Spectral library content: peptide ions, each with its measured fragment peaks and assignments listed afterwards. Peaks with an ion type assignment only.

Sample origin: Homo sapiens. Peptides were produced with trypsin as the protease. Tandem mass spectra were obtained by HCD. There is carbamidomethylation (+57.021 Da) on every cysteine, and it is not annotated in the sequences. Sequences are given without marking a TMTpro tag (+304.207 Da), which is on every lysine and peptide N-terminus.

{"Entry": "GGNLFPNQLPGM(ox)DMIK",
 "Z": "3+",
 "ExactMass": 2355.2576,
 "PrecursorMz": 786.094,
 "mz": [120.081, 305.216, 340.162, 362.239, 451.321, 524.293, 533.298, 556.293, 564.404, 618.390, 646.385, 695.446, 765.460, 782.406, 793.453, 810.472, 1047.586, 1111.586],
 "int": [8133, 5239, 5078, 816, 10000, 1367, 3449, 1298, 2517, 1616, 5744, 1642, 2663, 1402, 9652, 1140, 3516, 2391],
 "annotation": ["imm. F", "cleaved tag", "PNQ internal", "b1", "y1", "y7-64^2+", "b3", "y7^2+", "y2", "a4", "b4", "y3", "a5", "y11^2+", "b5", "y4", "y7-64", "y7"]}
Assignment confidence: 99%

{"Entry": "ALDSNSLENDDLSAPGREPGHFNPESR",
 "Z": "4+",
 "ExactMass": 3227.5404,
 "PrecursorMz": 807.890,
 "mz": [110.071, 173.128, 175.119, 184.071, 201.123, 202.082, 230.077, 262.150, 345.103, 376.252, 471.219, 488.245, 489.336, 602.288, 604.362, 673.384, 691.394, 731.843, 732.344, 740.355, 740.857, 749.355, 775.874, 776.375, 805.437, 810.882, 819.390, 819.891, 864.474, 867.425, 874.458, 875.932, 876.433, 892.469, 924.936, 933.445, 933.946, 987.544, 990.959, 991.460, 1005.554, 1039.469, 1040.483, 1047.980, 1048.481, 1103.495, 1103.995, 1112.500, 1134.603, 1169.538, 1462.676, 1463.679],
 "int": [1719, 1458, 2537, 1365, 1014, 1602, 1139, 5293, 1119, 3601, 1088, 2120, 4387, 1656, 8994, 1975, 5405, 1621, 1748, 5820, 6655, 1852, 2612, 3464, 5146, 941, 7407, 10000, 1224, 775, 5366, 6074, 9468, 7354, 786, 3984, 5996, 975, 1815, 3696, 1448, 1736, 4656, 3394, 6992, 1289, 3538, 2429, 996, 2185, 1091, 1247],
 "annotation": ["imm. H", "SL-28 internal", "y1", "SN-18 internal", "SL internal", "SN internal", "ND internal", "y2", "NDD internal", "b1", "y4-17", "y4", "b2", "y5", "b3", "b4-18", "b4", "y13-17^2+", "y13-17^2+ isotope", "y13^2+", "y13^2+ isotope", "y6", "y14^2+", "y14^2+ isotope", "b5", "y15-17^2+", "y15^2+", "y15^2+ isotope", "a6", "y16-17^2+", "b6-18", "y16^2+", "b22^3+", "b6", "y17-17^2+", "y17^2+", "y17^2+ isotope", "b7-18", "y18^2+", "y18^2+ isotope", "b7", "y19-17^2+", "y9", "y19^2+", "y19^2+ isotope", "y20-18^2+", "y20-17^2+", "y20^2+", "b8", "y10", "y13-17", "y13-17 isotope"]}
Assignment confidence: 99%

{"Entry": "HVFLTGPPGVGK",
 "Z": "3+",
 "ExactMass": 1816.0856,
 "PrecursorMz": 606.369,
 "mz": [110.071, 120.081, 155.081, 167.118, 195.112, 221.641, 252.134, 254.149, 271.175, 272.160, 305.216, 309.155, 344.709, 351.202, 369.212, 381.246, 401.250, 408.222, 414.279, 419.227, 429.772, 442.274, 442.769, 451.321, 471.280, 480.285, 508.342, 513.347, 528.811, 541.342, 660.414, 664.431, 688.410, 761.483, 773.498, 801.493, 858.535, 884.531, 902.541, 915.553, 941.550, 959.562],
 "int": [287, 3796, 2922, 251, 294, 1526, 1119, 792, 3982, 570, 995, 514, 4539, 523, 485, 2600, 679, 481, 1798, 288, 5439, 10000, 1333, 1309, 1255, 1532, 7451, 1241, 913, 7925, 1239, 3938, 5781, 9326, 673, 1888, 1709, 1005, 476, 916, 754, 1170],
 "annotation": ["imm. H", "imm. F", "GP internal", "PP-28 internal", "PP internal", "b1^2+", "GPP internal", "PGV internal", "b2^2+", "LTG internal", "cleaved tag", "GPPG internal", "b3^2+", "PPGV internal", "LTGP internal", "y5^2+", "b4^2+", "PPGVG internal", "a1", "FLTG internal", "y6^2+", "b1", "b5-18^2+", "y1", "b6-18^2+", "b6^2+", "y2", "a2", "b7^2+", "b2", "a3", "y4", "b3", "y5", "a4", "b4", "y6", "b5-18", "b5", "y7", "b6-18", "b6"]}
Assignment confidence: 99%

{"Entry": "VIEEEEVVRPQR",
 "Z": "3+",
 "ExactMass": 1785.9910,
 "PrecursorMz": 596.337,
 "mz": [112.087, 175.119, 305.215, 377.737, 383.203, 400.230, 404.283, 442.259, 506.779, 517.367, 539.304, 571.300, 638.370, 646.410, 737.441, 775.451, 866.482, 904.494, 1033.540, 1253.615, 1366.702],
 "int": [2248, 10000, 1920, 2500, 1903, 6239, 4554, 1784, 1568, 3499, 1915, 1471, 3765, 3720, 2119, 2857, 1092, 1435, 1160, 1381, 1464],
 "annotation": ["imm. R-17", "y1", "cleaved tag", "y6^2+", "y3-17", "y3", "b1", "y7^2+", "y8^2+", "b2", "y4-17", "y9^2+", "y5-17", "b3", "y6-17", "b4", "y7-17", "b5", "b6", "y10-17", "y11-17"]}
Assignment confidence: 99%

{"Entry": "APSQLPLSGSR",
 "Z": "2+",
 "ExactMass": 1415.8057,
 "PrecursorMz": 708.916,
 "mz": [112.087, 158.092, 175.119, 295.140, 298.176, 305.215, 313.150, 348.258, 376.253, 406.204, 426.236, 599.313, 616.340, 688.396, 699.904, 729.425, 773.480, 801.481, 944.515, 1024.545, 1041.566],
 "int": [904, 1022, 2918, 812, 687, 2796, 1558, 3183, 7142, 763, 1031, 1827, 3199, 2938, 677, 1015, 626, 2486, 790, 1073, 10000],
 "annotation": ["imm. R-17", "y1-17", "y1", "PSQ-18 internal", "PLS internal", "cleaved tag", "PSQ internal", "a1", "b1", "y4", "PSQL internal", "y6-17", "y6", "b4", "p-18^2+", "y7", "a5", "b5", "y9", "y10-17", "y10"]}
Assignment confidence: 90%

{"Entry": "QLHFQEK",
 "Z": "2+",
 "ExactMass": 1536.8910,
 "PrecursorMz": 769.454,
 "mz": [110.071, 251.150, 285.134, 305.215, 405.279, 433.274, 451.321, 518.362, 542.235, 546.358, 580.362, 655.421, 683.416, 690.412, 691.394, 708.422, 760.939, 802.491, 830.486, 855.489, 930.551, 958.542, 992.547, 1059.590, 1087.582],
 "int": [1424, 588, 657, 2364, 1862, 10000, 3808, 1378, 560, 5616, 2177, 3294, 6983, 556, 1338, 3454, 556, 1974, 2910, 5651, 551, 2112, 3900, 635, 1914],
 "annotation": ["imm. H", "LH internal", "HF internal", "cleaved tag", "a1", "b1", "y1", "a2", "HFQE internal", "b2", "y2", "a3", "b3", "y3-18", "y3-17", "y3", "p-17^2+", "a4", "b4", "y4", "a5", "b5", "y5", "a6", "b6"]}
Assignment confidence: 99%